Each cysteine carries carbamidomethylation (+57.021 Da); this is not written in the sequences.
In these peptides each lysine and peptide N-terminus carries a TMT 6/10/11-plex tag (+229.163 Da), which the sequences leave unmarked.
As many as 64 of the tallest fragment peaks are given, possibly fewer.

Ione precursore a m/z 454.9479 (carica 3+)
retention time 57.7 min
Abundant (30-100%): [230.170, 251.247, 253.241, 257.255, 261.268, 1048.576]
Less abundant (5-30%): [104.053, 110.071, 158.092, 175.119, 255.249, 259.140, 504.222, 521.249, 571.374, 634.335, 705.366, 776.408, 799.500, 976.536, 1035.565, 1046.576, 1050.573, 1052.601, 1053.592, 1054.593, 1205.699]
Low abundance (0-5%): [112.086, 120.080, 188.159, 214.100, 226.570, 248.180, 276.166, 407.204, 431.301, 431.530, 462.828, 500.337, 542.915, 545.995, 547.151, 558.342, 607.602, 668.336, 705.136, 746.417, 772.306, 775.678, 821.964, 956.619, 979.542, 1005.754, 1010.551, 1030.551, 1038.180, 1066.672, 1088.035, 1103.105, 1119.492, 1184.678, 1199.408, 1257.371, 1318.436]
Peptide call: KAAINMTR, probability 0.99
Chemical formula: C53[13C]8H109N15[15N]2O15S | Cleavages seen: 7 of 7 | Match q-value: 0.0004 | Residues whose order the peaks leave open: none
Interpreted peaks: 104.053 = immonium M, 112.086 = immonium R-NH3, 158.092 = y1-NH3, 175.119 = y1, 230.170 = tag ion, 259.140 = y2-NH3, 276.166 = y2, 407.204 = y3, 504.222 = y4-NH3, 521.249 = y4, 634.335 = y5, 705.366 = y6, 776.408 = y7, 956.619 = b5

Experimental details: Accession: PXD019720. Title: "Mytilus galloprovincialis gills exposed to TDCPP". Sample organism: Mytilus galloprovincialis. The enzyme used for digestion was trypsin. The instrument used was LTQ Orbitrap Elite.